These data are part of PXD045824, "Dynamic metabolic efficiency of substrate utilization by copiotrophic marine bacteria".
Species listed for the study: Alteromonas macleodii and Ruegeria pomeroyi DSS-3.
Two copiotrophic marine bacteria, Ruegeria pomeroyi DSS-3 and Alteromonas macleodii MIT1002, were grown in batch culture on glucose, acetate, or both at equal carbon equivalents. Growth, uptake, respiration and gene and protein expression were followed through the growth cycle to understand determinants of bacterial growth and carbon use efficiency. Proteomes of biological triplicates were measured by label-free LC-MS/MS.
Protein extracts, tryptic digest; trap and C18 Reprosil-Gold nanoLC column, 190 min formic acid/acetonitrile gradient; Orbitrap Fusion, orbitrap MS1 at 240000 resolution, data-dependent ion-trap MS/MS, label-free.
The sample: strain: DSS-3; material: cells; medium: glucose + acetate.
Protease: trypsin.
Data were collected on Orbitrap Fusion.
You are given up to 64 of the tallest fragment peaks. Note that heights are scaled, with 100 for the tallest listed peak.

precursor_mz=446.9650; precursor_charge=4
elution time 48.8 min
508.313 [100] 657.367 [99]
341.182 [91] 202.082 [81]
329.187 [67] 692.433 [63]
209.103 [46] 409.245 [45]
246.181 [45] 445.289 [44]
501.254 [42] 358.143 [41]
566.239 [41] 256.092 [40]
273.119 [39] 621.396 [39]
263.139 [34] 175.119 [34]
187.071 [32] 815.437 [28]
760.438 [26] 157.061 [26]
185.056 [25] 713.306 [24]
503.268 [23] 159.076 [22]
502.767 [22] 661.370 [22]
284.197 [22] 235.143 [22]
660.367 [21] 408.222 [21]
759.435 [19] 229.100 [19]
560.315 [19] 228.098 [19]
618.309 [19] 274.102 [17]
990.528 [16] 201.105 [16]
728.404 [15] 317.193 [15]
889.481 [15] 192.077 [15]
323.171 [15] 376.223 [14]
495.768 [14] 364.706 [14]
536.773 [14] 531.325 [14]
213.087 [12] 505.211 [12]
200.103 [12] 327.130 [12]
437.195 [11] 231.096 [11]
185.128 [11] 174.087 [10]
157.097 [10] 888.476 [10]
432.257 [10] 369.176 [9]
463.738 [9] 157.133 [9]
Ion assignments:
y1 +R: 175.119
y3 +AA: 317.193
y4 +K: 445.289
y5 +D: 560.315
y6 +P: 657.367
y6^2: 329.187
y7 +A: 728.404
y7^2: 364.706
y8 +S: 815.437
y8^2: 408.222
y10^2 +GE: 501.254
y11^2 +A: 536.773
b2 +AH: 209.103
b4 +PM: 437.195
b5 +E: 566.239
b6 +F: 713.306
y9-18^2: 463.738
int(GES-18): 256.092
int(GES): 274.102
int(PDK): 341.182
int(PME): 358.143
int(PMEF): 505.211
First choice: AHPMEFAGESAPDKAAR
ID confidence: 99%
Modifications: none
Elemental formula: C76H117N23O25S
Monoisotopic mass: 1783.8312 Da
Explained intensity: 42%
Bond coverage: 12 of 16
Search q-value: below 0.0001
Species: Ruegeria pomeroyi
Order not shown by the fragments: A1-H2, P3-M4, G8-E9